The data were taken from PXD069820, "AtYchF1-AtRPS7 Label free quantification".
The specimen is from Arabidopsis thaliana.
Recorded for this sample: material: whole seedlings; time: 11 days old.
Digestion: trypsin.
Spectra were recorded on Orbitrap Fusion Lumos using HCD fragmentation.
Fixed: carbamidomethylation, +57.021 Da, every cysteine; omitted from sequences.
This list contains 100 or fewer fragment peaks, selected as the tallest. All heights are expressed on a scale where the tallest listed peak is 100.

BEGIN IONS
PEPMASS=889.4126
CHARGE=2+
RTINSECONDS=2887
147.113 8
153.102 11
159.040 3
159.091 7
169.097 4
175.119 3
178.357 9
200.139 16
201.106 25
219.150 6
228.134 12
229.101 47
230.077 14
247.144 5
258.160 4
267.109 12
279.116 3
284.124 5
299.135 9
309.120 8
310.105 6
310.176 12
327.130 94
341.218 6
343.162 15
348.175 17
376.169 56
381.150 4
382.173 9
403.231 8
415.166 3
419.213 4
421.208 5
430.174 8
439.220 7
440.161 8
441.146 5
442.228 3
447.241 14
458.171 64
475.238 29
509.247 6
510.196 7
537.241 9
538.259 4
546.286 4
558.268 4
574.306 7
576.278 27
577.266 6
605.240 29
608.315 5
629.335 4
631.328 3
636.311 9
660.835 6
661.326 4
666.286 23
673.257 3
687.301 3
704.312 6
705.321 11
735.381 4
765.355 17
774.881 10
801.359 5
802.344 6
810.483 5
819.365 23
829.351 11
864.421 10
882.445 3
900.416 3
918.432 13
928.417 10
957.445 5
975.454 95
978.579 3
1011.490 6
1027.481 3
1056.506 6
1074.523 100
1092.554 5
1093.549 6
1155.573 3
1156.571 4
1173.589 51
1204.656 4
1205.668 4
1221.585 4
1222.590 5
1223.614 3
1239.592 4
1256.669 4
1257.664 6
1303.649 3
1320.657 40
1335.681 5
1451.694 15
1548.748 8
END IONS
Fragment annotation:
y(1) +K: 147.113
y(2) +Y: 310.176
y(3) +E: 439.220
y(4) +H: 576.278
y(5) +E: 705.321
y(6) +N: 819.365
y(7) +V: 918.432
y(8) +G: 975.454
y(9) +V: 1074.523
y(10) +V: 1173.589
y(11) +F: 1320.657
y(11)(2+): 660.835
y(12) +M: 1451.694
y(13) +P: 1548.748
y(13)(2+): 774.881
b(1) +(+43.01)-D: 159.040
b(2) +A: 230.077
b(3) +P: 327.130
b(4) +M: 458.171
b(5) +F: 605.240
b(6) +V: 704.312
y(3)-18: 421.208
y(4)-18: 558.268
y(6)-18: 801.359
y(6)-17: 802.344
y(7)-18: 900.416
y(8)-18: 957.445
y(9)-18: 1056.506
y(10)-18: 1155.573
y(10)-17: 1156.571
b(3)-18: 309.120
b(4)-18: 440.161
a(3): 299.135
a(4): 430.174
int AP: 169.097
int PM-28: 201.106
int FV-28: 219.150
int PM: 229.101
int FV: 247.144
int EH: 267.109
int MF: 279.116
int VNE: 343.162
int PMF: 376.169
int NEH: 381.150
int FVVG: 403.231
int PMFV: 475.238
int NEHE: 510.196
int PMFVV: 574.306
int PMFVVG: 631.328
Peptide call: (+43.01)-DAPMFVVGVNEHEYK
Estimated confidence: 0.90
Monoisotopic mass: 1776.8141 Da
Precursor mass error: -2.0 ppm
Matched intensity: 74%
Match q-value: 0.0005
Measured neutral mass: 1776.811 Da